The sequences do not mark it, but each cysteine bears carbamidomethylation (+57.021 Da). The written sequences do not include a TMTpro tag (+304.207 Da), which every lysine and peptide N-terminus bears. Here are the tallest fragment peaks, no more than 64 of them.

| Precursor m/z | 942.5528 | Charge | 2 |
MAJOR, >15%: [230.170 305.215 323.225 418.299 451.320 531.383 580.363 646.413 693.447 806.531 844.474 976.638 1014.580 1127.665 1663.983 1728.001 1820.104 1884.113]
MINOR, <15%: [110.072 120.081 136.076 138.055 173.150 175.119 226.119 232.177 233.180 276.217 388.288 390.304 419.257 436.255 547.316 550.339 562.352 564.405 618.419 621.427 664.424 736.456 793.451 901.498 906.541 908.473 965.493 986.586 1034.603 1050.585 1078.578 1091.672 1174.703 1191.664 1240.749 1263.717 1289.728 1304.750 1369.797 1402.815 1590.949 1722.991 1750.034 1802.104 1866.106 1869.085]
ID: LLDM(ox)DGIIIEK
ID confidence: 99%
Modifications: oxidation on M4
Chemical formula: C72[13C]14H148N14[15N]4O25S
Theoretical neutral mass: 1883.0935 Da
Intensity explained: 55%
Cleavages seen: 10 of 10
From protein: Eukaryotic translation initiation factor 3 subunit A (EIF3A, A0A9F2Q4L5)
Protein positions: 341-351
Species: Python bivittatus
Neutral mass: 1883.091 Da
Explained peaks:
* 451.320 = y1
* 1884.113 = prec
* 418.299 = b1
* 580.363 = y2
* 305.215 = whole tag
* 693.447 = y3
* 646.413 = b3
* 976.638 = y6
* 806.531 = y4
* 1014.580 = b7-CH4SO
* 844.474 = b5-CH4SO
* 531.383 = b2
* 1127.665 = b8-CH4SO
* 908.473 = b5
* 1078.578 = b7
* 390.304 = a1
* 1174.703 = y8-CH4SO
* 1240.749 = b9-CH4SO
* 1191.664 = b8
* 793.451 = b4
* 1402.815 = y10-CH4SO
* 1289.728 = y9-CH4SO
* 965.493 = b6
* 901.498 = b6-CH4SO
* 1304.750 = b9
* 1369.797 = b10-CH4SO
* 1091.672 = y7
* 1050.585 = a7
* 562.352 = y2-H2O
* 618.419 = a3

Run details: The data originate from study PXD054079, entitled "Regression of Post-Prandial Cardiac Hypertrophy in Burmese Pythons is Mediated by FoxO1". Sample from Python bivittatus. Experimental condition: material: heart ventricle tissue; mixed: pooled feeding timepoints (TMT multiplex). Enzyme: trypsin. Acquired on Q Exactive HF-X. Multiply charged fragments may be listed at their singly charged m/z, since the data were charge-deconvoluted.